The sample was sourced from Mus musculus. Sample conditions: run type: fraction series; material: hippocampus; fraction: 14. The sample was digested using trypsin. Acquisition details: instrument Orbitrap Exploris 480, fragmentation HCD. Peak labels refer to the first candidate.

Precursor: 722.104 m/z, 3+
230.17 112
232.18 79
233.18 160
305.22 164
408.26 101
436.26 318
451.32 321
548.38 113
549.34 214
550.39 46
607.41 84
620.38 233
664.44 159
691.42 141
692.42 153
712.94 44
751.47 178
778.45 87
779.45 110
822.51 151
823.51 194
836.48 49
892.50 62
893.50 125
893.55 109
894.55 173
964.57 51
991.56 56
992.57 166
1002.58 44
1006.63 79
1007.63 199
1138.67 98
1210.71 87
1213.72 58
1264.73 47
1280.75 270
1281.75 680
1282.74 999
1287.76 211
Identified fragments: 451.32: y1 | 548.38: y2 | 305.22: intact tag
Best candidate: [TMTpro]-K[TMTpro]LDTFQSTSPK[TMTpro] (0.60)